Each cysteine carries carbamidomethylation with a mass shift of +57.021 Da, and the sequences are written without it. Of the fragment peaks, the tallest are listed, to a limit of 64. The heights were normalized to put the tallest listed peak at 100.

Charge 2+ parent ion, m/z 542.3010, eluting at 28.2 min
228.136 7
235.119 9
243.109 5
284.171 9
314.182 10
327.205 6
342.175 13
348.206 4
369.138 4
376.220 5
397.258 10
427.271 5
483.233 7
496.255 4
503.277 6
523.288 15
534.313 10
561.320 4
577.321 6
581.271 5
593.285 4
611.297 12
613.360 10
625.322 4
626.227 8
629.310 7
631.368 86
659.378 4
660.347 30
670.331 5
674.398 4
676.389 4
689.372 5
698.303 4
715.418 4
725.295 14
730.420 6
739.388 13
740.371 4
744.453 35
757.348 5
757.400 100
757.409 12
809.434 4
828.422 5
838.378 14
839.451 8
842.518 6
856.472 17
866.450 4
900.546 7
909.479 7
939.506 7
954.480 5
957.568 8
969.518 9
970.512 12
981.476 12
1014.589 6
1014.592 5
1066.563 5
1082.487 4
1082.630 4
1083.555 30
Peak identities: 228.14 is b2, 327.21 is b3, 376.22 is y3, 483.23 is internal PHFT, 523.29 is y4, 561.32 is b5, 611.30 is internal PHFTQ, 660.35 is y5, 739.39 is y6-H2O, 740.37 is y6-NH3, 757.40 is y6, 809.43 is b7, 839.45 is y7-NH3, 856.47 is y7, 970.51 is y8
Interpretation: INVPHFTQK
Match confidence: 50%
Competing matches: LNVPHFTQK - 50%
Leucine and isoleucine cannot be told apart here.
Observed mass: 1082.587 Da

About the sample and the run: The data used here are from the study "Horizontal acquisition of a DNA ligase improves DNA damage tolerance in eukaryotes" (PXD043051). The biological material was derived from Adineta vaga. Sample details: material: whole animal soluble protein extract. Proteins were digested with trypsin. Instrument: timsTOF Pro.